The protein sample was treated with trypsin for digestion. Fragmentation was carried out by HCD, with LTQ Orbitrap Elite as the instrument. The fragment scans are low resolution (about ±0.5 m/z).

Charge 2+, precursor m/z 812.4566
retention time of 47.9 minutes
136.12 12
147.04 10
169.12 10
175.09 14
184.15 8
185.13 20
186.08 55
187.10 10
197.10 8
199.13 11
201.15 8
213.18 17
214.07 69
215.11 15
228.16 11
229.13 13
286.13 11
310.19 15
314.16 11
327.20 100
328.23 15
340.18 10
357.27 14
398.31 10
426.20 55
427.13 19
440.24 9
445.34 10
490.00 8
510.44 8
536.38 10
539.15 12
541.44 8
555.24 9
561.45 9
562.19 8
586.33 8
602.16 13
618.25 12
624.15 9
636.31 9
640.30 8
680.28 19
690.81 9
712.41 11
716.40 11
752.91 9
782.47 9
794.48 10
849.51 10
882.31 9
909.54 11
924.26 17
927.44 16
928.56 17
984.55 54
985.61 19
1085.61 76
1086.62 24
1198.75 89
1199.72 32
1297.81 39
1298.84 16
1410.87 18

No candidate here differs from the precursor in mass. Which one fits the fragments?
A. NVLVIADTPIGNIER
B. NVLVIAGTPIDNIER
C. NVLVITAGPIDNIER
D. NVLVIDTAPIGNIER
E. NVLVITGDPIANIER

NVLVITGDPIANIER, choice E. The matched b and y ions number 9 for A, 9 for B, 11 for C, 9 for D and 14 for E.

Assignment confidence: 0.99
Peaks accounted for:
| m/z | ion |
|---|---|
| 175.09 | y1 |
| 602.16 | y5 |
| 927.44 | y8 |
| 984.55 | y9 |
| 1085.61 | y10 |
| 1198.75 | y11 |
| 1297.81 | y12 |
| 1410.87 | y13 |
| 214.07 | b2 |
| 327.20 | b3 |
| 426.20 | b4 |
| 539.15 | b5 |
| 640.30 | b6 |
| 909.54 | b9 |
| 286.13 | y2-H2O |
| 197.10 | b2-NH3 |
| 310.19 | b3-NH3 |
| 186.08 | a2 |
| 398.31 | a4 |
| 794.48 | b8-H2O or y7-H2O |
| 427.13 | b4 isotope |
| 985.61 | y9 isotope |
| 1086.62 | y10 isotope |
| 1199.72 | y11 isotope |
| 1298.84 | y12 isotope |